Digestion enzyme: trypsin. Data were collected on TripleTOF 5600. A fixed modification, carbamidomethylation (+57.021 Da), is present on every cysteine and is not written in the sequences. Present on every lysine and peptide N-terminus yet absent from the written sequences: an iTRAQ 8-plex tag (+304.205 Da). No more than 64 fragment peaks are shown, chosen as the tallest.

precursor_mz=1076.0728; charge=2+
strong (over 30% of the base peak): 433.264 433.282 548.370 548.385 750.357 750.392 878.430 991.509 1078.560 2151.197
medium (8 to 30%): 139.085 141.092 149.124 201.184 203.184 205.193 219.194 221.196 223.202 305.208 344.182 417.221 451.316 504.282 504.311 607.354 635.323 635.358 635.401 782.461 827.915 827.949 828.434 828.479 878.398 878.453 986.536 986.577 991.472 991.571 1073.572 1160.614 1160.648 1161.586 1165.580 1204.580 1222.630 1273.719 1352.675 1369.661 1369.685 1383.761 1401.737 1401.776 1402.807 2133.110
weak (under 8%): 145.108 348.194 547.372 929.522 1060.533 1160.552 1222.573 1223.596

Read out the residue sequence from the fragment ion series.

The 2+ precursor at m/z 1076.0728 corresponds to a neutral mass of 2150.131 Da.

Here is the y series, read from the C-terminus and starting from water plus a proton (19.018):
y1 451.316: +432.298 = K(+304.21)
y2 548.370: +97.054 = P
y3 635.401: +87.031 = S
y4 782.461: +147.060 = F
y5 929.522: +147.061 = F
y(n) 1160.614: +231.092 = a gap (residues unknown)
y(n) 1401.776: +241.162 = possibly L/I + Q (order not shown)
Step from the last y ion to MH+: 749.36 = a gap (residues unknown)

The b ions, taken from the N-terminus, build up from a proton (1.007):
b1 433.264: +432.257 = Q with the terminal +304.21
b2 504.311: +71.047 = A
b3 635.358: +131.047 = M
b5 878.430: +243.072 = possibly D + Q, or E + N (order not shown)
b6 991.509: +113.079 = L/I
b7 1078.560: +87.051 = S
b8 1165.580: +87.020 = S
b10 1369.661: +204.081 = possibly F + G (order not shown)

Between the cleavages of b 635.358 and y 1401.776, by the precursor mass: 115.01 = D
Between the cleavages of b 878.430 and y 1401.776, by the precursor mass: 128.06 = Q
Between the cleavages of b 1165.580 and y 929.522, by the precursor mass: 57.04 = G

The match is QAMDQISSGFFSPK (calculated mass 2150.129 Da). Caveat: nothing in these steps tells L from I.

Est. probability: 99%
Ions assigned: 548.370 -> y2+; 750.392 -> y11-NH3++; 433.264 -> b1+; 991.509 -> b6+; 878.430 -> b5+; 1078.560 -> b7+; 635.401 -> y3+; 504.311 -> b2+; 451.316 -> y1+; 1369.661 -> b10+; 782.461 -> y4+; 1383.761 -> y10-H2O+; 635.358 -> b3+; 1273.719 -> y9+; 1165.580 -> b8+; 1160.614 -> y8+; 986.577 -> y6+; 607.354 -> a3+; 1204.580 -> b9-H2O+; 1401.776 -> y10+; 1060.533 -> b7-H2O+; 929.522 -> y5+